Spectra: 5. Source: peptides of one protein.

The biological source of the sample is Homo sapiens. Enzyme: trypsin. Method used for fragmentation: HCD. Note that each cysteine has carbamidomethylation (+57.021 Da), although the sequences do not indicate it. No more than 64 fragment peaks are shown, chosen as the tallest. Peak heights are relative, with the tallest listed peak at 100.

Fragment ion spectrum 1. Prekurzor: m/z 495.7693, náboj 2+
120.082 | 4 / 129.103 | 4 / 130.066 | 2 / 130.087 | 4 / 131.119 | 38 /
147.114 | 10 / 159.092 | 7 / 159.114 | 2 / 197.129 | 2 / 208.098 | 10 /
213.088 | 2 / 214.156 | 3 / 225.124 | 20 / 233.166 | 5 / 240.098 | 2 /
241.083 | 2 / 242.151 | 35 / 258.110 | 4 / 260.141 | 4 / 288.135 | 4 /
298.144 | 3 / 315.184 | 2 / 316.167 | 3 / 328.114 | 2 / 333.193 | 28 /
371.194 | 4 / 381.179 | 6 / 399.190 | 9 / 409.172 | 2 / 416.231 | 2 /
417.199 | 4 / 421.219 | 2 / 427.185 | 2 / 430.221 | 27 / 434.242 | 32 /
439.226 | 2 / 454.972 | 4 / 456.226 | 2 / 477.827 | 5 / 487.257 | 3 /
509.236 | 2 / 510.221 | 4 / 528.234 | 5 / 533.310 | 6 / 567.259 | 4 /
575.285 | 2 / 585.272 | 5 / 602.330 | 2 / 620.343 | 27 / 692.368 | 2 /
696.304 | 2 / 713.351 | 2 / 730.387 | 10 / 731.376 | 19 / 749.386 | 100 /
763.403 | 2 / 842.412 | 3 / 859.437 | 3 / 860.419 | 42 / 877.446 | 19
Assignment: LQESVTWK
Confidence: 0.99
Labelled peaks:
y6 749.386
y7-NH3 860.419
b2 242.151
y3 434.242
y2 333.193
y7-H2O 2+ 430.221
y5 620.343
b2-NH3 225.124
y7 877.446
y6-H2O 731.376
y1 147.114
immonium W 159.092
y4 533.310
internal TW 288.135
y1-H2O 129.103
internal QE 258.110
b3 371.194
y1-NH3 130.087
internal ESVT 417.199
internal TW-CO 260.141
y7-H2O 859.437
a2 214.156
y2-NH3 316.167
prec-NH3 2+ 487.257
y7 2+ 439.226
y2-H2O 315.184
y5-H2O 602.330
y3-H2O 416.231
internal QE-H2O 240.098

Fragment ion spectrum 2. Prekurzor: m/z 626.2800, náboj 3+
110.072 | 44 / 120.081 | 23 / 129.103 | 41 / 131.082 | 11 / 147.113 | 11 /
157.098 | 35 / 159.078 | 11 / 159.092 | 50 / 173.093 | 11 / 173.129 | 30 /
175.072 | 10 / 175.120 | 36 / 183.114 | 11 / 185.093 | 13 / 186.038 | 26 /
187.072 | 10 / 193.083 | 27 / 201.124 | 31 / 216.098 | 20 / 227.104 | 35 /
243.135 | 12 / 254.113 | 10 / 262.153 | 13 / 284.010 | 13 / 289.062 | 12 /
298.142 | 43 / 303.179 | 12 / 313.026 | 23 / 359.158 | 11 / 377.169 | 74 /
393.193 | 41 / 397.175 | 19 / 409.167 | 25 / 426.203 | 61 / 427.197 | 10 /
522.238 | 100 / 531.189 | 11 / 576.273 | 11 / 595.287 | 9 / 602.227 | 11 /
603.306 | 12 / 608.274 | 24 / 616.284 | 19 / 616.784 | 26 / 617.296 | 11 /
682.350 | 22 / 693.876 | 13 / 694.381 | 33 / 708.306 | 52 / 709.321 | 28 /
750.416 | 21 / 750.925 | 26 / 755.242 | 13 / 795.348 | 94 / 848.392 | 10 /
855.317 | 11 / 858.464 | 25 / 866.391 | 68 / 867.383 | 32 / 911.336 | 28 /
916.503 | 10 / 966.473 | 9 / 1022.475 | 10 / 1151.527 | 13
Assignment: NCSHWAVGVASWEMSR
Confidence: 0.99
Labelled peaks:
y4 522.238
y6 795.348
y7 866.391
y5 708.306
immonium W 159.092
immonium H 110.072
y3 393.193
y1 175.120
b11-H2O 1151.527
y2 262.153
y9 1022.475

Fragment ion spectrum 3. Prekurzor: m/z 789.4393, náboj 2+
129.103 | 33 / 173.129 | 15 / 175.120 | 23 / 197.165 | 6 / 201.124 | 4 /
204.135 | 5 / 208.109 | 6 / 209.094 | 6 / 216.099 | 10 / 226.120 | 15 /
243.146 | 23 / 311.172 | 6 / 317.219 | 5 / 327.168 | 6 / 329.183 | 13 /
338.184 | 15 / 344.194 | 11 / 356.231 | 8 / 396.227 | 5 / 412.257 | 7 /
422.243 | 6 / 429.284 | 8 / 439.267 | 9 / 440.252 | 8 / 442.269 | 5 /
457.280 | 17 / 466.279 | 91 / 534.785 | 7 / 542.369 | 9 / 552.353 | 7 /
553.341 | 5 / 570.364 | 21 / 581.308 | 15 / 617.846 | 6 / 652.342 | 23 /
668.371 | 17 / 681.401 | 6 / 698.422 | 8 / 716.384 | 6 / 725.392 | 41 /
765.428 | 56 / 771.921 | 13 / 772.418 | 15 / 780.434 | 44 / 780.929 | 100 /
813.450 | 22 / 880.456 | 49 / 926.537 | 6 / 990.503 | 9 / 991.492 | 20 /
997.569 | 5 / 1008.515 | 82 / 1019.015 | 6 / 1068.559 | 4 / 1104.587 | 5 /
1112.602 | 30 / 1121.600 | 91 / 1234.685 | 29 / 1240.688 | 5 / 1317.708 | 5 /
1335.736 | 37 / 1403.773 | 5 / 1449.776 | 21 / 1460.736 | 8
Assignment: KNTLLQDLADKYR
Confidence: 0.99
Labelled peaks:
prec-NH3 2+ 780.929
y3 466.279
y9 1121.600
y8 1008.515
y6 765.428
y7 880.456
prec-H2O 2+ 780.434
y12 2+ 725.392
y11 1335.736
b10 1112.602
y10 1234.685
y1 175.120
b2 243.146
y5 652.342
b7 813.450
y12 1449.776
b5 570.364
y8-NH3 991.492
y11 2+ 668.371
b4 457.280
b2-NH3 226.120
y2 338.184
y4 581.308
internal NTL 329.183
b3 344.194
internal NT 216.099
y8-H2O 990.503
a5 542.369
b4-H2O 439.267
b6 698.422
a4 429.284
b4-NH3 440.252
b5-H2O 552.353
internal NTL-H2O 311.172
b3-NH3 327.168
b6-NH3 681.401
y12-H2O 2+ 716.384
y10 2+ 617.846
b8 926.537
b11 1240.688
internal NTLL 442.269
b5-NH3 553.341
b9 997.569

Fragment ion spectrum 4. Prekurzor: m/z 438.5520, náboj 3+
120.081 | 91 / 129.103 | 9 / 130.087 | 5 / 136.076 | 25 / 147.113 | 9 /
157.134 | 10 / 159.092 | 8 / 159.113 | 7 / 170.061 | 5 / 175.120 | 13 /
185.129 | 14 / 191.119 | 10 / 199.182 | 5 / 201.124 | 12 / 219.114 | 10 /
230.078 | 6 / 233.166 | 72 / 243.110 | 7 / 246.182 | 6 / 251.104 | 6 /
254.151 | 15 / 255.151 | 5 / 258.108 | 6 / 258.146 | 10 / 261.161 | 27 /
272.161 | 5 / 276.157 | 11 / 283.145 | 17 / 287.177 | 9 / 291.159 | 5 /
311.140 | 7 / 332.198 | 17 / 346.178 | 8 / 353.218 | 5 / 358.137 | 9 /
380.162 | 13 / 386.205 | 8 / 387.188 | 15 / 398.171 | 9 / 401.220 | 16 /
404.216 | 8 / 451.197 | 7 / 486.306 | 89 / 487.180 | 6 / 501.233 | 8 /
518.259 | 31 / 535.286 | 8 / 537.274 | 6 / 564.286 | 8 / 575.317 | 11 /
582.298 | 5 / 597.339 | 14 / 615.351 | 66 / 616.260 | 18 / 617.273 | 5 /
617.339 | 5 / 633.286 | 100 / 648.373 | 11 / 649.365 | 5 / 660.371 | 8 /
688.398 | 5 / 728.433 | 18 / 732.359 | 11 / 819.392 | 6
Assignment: LAFYSVDNQEK
Confidence: 0.99
Labelled peaks:
y5 633.286
immonium F 120.081
y4 518.259
immonium Y 136.076
y5-NH3 616.260
b3 332.198
internal FY-CO 283.145
y3-NH3 387.188
b2 185.129
internal FYS-H2O 380.162
y6 732.359
y2 276.157
y2-H2O 258.146
internal AF 219.114
a2 157.134
internal AF-CO 191.119
y1-H2O 129.103
internal FYS 398.171
y1 147.113
internal DNQ 358.137
b5-H2O 564.286
y3 404.216
y3-H2O 386.205
y4-NH3 501.233
internal NQ 243.110
internal FY 311.140
internal DNQE 487.180
internal QE 258.108
y7 819.392
internal YS 251.104
internal DN 230.078
b5 582.298
y1-NH3 130.087

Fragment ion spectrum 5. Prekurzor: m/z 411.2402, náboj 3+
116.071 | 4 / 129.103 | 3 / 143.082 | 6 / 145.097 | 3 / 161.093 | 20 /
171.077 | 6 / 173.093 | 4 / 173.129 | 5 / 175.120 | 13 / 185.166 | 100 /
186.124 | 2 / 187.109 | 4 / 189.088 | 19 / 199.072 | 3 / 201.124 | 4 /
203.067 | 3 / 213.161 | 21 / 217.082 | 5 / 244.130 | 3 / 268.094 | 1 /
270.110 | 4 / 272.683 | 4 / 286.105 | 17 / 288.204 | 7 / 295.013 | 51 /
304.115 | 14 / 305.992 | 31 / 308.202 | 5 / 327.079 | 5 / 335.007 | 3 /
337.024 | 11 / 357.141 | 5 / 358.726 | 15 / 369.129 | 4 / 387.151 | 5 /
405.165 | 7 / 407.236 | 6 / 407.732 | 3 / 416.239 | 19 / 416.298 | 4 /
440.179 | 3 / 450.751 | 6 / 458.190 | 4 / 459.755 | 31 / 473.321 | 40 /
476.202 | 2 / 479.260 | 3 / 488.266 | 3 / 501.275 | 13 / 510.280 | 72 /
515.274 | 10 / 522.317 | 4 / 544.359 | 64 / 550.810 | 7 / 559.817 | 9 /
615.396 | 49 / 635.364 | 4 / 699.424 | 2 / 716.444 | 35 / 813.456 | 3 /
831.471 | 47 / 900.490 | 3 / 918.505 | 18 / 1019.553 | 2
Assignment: LVTSDTAAGKIR
Confidence: 0.99
Labelled peaks:
a2 185.166
y10 2+ 510.280
y5 544.359
y6 615.396
y8 831.471
y4 473.321
y7 716.444
y9 2+ 459.755
b2 213.161
internal TS-CO 161.093
y8 2+ 416.239
internal TS 189.088
y9 918.505
internal TSD-H2O 286.105
y7 2+ 358.726
internal TSD 304.115
y10-H2O 2+ 501.275
y1 175.120
y11 2+ 559.817
y2 288.204
y11-H2O 2+ 550.810
internal TSDT 405.165
y8-H2O 2+ 407.236
y9-H2O 2+ 450.751
internal AA 143.082
internal TS-H2O 171.077
internal VT-CO 173.129
y6 2+ 308.202
internal DT 217.082
y3 416.298
y5 2+ 272.683
internal VT 201.124
internal TA 173.093
internal SD 203.067
y8-H2O 813.456
internal TA-CO 145.097
internal DT-H2O 199.072
y9-H2O 900.490
internal TAA 244.130
y7-NH3 699.424
y10 1019.553
internal GK 186.124

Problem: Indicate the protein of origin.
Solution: E3 ubiquitin-protein ligase RNF135 (RNF135, Q8IUD6).

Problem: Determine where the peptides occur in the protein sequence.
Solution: KNTLLQDLADKYR (74-86), LVTSDTAAGKIR (187-198), LQESVTWK (211-218), NCSHWAVGVASWEMSR (321-336), LAFYSVDNQEK (387-397).

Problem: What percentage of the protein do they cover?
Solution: 60 of 432 residues; coverage 14%.